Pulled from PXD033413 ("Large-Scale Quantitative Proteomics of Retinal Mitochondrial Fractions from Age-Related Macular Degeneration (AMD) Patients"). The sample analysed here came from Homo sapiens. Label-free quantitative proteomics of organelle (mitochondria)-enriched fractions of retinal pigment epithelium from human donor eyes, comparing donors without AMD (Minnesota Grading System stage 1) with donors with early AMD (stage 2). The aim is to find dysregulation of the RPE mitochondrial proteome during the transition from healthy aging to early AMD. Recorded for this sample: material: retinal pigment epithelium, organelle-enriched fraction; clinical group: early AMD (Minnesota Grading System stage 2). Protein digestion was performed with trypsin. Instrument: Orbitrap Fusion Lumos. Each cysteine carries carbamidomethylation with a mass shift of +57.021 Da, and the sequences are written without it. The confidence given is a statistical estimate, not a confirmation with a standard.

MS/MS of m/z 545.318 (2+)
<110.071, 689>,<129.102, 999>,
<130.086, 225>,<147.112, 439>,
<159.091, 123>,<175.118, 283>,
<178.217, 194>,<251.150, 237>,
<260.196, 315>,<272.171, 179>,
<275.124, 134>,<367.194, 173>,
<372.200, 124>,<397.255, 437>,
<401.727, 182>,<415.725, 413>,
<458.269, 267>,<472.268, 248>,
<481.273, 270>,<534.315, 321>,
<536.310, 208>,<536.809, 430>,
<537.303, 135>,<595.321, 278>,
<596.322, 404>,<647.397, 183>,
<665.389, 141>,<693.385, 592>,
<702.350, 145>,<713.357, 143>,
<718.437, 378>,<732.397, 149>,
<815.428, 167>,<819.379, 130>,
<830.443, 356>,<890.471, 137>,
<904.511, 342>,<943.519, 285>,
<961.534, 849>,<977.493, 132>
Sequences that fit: {"KGWALHHLK": "99%"}
Modifications: none; Formula: C52H80N16O10; Explained intensity: 74%; Bond coverage: 8 of 8; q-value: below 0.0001; Species: Homo sapiens; Observed mass: 1088.621 Da
What each peak is:
<110.071, 689> = imm(H),<129.102, 999> = y1-H2O,
<130.086, 225> = y1-NH3,<147.112, 439> = y1,
<159.091, 123> = imm(W),<175.118, 283> = n/a,
<178.217, 194> = n/a,<251.150, 237> = internal LH,
<260.196, 315> = y2,<272.171, 179> = n/a,
<275.124, 134> = internal HH,<367.194, 173> = n/a,
<372.200, 124> = b3,<397.255, 437> = y3,
<401.727, 182> = n/a,<415.725, 413> = b7++,
<458.269, 267> = n/a,<472.268, 248> = b8++,
<481.273, 270> = y8++,<534.315, 321> = y4,
<536.310, 208> = precursor-H2O++,<536.809, 430> = precursor-NH3++,
<537.303, 135> = n/a,<595.321, 278> = n/a,
<596.322, 404> = n/a,<647.397, 183> = y5,
<665.389, 141> = a6,<693.385, 592> = b6,
<702.350, 145> = n/a,<713.357, 143> = n/a,
<718.437, 378> = y6,<732.397, 149> = n/a,
<815.428, 167> = n/a,<819.379, 130> = n/a,
<830.443, 356> = b7,<890.471, 137> = n/a,
<904.511, 342> = y7,<943.519, 285> = b8,
<961.534, 849> = y8,<977.493, 132> = n/a